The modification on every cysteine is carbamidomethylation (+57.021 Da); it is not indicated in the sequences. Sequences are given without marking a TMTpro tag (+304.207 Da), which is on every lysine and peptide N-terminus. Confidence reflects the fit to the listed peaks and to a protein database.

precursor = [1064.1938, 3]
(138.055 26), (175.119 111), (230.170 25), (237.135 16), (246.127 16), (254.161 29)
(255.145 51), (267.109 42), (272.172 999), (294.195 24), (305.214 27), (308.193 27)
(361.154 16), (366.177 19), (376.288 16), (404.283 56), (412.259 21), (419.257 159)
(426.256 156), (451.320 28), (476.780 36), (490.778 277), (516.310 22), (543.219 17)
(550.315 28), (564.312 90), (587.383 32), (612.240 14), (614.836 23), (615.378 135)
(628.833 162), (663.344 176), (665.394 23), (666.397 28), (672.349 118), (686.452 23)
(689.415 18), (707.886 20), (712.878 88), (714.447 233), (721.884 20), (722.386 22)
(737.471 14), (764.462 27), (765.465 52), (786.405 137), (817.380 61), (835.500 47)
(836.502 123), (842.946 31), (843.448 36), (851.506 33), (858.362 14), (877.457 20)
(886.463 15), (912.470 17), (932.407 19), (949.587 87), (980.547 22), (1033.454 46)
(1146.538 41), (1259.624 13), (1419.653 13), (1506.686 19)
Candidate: NPVVHEFESVELSCIITDSQTNDPR
Estimated probability: 0.99
Monoisotopic mass: 3189.5573 Da
Precursor error: +0.7 ppm
Share of listed intensity explained: 81%
Protein match: Junctional adhesion molecule C (Jam3, Q68FQ2)
Residues: 40-64
Protein's organism: Rattus norvegicus
Observed mass: 3189.560 Da
Residues the ladder does not order: S19-D23
Ion assignments:
272.172,y2
490.778,b6++
714.447,b4
663.344,b9-H2O++
628.833,b8++
419.257,b1
426.256,b5++
786.405,b11++
615.378,b3
672.349,b9++
175.119,y1
564.312,b7++
712.878,b10-H2O++
817.380,y7
255.145,y2-NH3
1033.454,y9
267.109,int(HE)
1146.538,y10
843.448,b12++ isotope
851.506,b5
587.383,a3
842.946,b12++
254.161,y2-H2O
305.214,cleaved tag
686.452,a4
980.547,b6
722.386,b10++ isotope
516.310,b2
721.884,b10++
877.457,b13-H2O++
1506.686,y13
366.177,int(VHE)
932.407,y8
543.219,int(HEFE)
237.135,int(VH)
361.154,int(LSC)
886.463,b13++
1259.624,y11
1419.653,y12

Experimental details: The sample comes from Rattus norvegicus. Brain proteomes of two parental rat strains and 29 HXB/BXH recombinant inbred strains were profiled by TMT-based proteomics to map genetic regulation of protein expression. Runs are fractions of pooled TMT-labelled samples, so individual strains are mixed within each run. Experimental condition: material: whole brain. The peptides come from proteins digested with trypsin. Spectra were recorded on Orbitrap Fusion using HCD fragmentation.